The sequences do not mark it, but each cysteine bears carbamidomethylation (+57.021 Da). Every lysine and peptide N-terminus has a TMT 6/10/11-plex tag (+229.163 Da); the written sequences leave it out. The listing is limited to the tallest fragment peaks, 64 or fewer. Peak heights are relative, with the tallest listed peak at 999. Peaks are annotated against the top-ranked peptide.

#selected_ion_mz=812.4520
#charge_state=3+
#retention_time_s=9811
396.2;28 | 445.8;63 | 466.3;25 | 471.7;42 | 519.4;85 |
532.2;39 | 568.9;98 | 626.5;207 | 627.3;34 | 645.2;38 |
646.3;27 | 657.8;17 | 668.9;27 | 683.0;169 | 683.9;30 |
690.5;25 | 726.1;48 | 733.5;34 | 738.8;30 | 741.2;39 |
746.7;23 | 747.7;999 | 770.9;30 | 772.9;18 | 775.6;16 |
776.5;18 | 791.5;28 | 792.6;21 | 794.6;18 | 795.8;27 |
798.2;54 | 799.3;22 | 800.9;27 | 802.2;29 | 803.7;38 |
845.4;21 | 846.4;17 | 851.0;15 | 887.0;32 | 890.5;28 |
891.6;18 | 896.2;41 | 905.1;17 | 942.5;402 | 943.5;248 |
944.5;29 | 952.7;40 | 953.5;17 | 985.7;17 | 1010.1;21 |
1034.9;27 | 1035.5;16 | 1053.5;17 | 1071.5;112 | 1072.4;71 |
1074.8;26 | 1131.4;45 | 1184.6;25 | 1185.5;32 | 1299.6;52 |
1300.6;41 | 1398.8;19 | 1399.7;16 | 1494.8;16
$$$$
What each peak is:
396.2: b5++
445.8: b6++
466.3: b2+
471.7: y8++
519.4: b7++
532.2: y4+
568.9: b8++
626.5: b9++
645.2: y5+
683.0: b10++
747.7: b11++
791.5: b5+
795.8: b12++
845.4: y7+
887.0: b14-H2O++
890.5: b6+
891.6: b6+ 13C
942.5: y8+
943.5: y8+ 13C
952.7: b15++
1010.1: b16++
1071.5: y9+
1072.4: y9+ 13C
1074.8: b17++
1184.6: y10+
1299.6: y11+
1300.6: y11+ 13C
1398.8: y12+
1399.7: y12+ 13C
Possible identities:
1. HVPR(cit)AVFVDLEPTVIDEIR [0.80]

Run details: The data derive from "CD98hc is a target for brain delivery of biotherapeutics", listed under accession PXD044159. Source organism: Homo sapiens. Proteins were digested with trypsin. The measurements used Orbitrap Fusion as the mass spectrometer and CID for fragmentation. Low-resolution MS/MS; allow 0.5 m/z on fragment masses.